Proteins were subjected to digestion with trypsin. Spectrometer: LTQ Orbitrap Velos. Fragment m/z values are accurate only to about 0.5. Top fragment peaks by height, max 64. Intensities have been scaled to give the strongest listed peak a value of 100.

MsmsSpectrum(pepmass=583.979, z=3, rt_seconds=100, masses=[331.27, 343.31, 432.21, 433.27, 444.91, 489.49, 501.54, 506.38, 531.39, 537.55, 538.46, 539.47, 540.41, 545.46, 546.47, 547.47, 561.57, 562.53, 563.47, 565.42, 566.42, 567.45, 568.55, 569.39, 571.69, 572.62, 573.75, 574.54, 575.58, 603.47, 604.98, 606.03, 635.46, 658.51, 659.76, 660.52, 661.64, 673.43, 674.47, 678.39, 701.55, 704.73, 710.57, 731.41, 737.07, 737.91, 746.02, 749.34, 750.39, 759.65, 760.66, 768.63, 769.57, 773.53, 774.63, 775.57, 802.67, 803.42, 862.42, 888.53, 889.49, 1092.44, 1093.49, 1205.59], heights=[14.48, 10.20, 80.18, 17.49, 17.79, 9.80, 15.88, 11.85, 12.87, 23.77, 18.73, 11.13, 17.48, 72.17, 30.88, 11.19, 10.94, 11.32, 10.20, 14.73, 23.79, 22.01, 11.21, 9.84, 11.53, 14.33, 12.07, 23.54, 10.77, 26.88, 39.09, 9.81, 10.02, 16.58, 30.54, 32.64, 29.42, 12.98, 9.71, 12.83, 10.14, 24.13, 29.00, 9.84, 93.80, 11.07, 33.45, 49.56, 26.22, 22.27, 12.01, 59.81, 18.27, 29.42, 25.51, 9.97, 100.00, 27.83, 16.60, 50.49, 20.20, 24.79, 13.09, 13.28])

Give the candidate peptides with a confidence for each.
TLQYGDALDDLLTAIK (very high)

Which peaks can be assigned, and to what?
| m/z | ion |
|---|---|
| 331.27 | y3 |
| 432.21 | y4 |
| 545.46 | y5 |
| 658.51 | y6 |
| 773.53 | y7 |
| 888.53 | y8 |
| 444.91 | y8++ |
| 501.54 | y9++ |
| 704.73 | y13++ |
| 768.63 | y14++ |
| 343.31 | b3 |
| 506.38 | b4 |
| 678.39 | b6 |
| 749.34 | b7 |
| 862.42 | b8 |
| 489.49 | b9++ |
| 1092.44 | b10 |
| 1205.59 | b11 |
| 603.47 | b11++ |
| 659.76 | b12++ |
| 710.57 | b13++ |
| 746.02 | b14++ |
| 802.67 | b15++ |
| 731.41 | b7-H2O |
| 701.55 | b13-H2O++ |
| 737.07 | b14-H2O++ |
| 433.27 | y4 isotope |
| 546.47 | y5 isotope |
| 750.39 | b7 isotope |
| 889.49 | y8 isotope |
| 1093.49 | b10 isotope |